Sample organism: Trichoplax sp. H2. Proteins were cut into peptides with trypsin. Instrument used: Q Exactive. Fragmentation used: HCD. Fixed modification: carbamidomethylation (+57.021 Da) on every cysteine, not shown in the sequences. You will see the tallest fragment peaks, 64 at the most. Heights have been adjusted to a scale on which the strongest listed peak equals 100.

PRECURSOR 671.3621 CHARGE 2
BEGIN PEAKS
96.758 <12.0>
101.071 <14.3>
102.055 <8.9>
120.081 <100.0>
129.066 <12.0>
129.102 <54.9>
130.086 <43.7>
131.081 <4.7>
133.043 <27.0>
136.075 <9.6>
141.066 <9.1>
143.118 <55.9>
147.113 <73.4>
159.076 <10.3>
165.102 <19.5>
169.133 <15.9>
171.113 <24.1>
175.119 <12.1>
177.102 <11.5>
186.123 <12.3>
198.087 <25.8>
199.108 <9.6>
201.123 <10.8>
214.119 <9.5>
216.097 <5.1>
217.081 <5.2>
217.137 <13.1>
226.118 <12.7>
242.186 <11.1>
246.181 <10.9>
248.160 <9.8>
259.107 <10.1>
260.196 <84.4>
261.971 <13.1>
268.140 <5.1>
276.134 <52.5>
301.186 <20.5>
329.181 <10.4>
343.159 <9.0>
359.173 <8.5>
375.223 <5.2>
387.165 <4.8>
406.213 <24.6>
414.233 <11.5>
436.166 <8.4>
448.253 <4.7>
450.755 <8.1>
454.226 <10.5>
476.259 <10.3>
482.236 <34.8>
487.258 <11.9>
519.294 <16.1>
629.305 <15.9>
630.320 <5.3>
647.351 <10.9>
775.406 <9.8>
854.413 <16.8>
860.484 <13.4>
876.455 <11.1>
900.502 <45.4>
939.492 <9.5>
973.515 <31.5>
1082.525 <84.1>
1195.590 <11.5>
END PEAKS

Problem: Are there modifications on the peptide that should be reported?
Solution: Yes, the peptide is modified: cyclisation to pyroglutamate on the N-terminus.

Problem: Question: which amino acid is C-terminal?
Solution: Residue: lysine (K).

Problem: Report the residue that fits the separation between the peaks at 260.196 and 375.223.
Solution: Subtraction gives 115.027, which matches the residue mass of aspartate (D) (115.027).

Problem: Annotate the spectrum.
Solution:
- 147.113: y1
- 260.196: y2
- 375.223: y3
- 860.484: y7
- 268.140: b2
- 482.236: b4
- 629.305: b5
- 854.413: b7
- 1082.525: b9
- 129.102: y1-18
- 130.086: y1-17
- 242.186: y2-18
- 454.226: PQLD internal
- 101.071: immonium Q
- 120.081: immonium F

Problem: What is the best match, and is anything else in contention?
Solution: [-17.0265]-QRVDFPQLDIK 99%

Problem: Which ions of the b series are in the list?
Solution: b2, b4, b5, b7 and b9.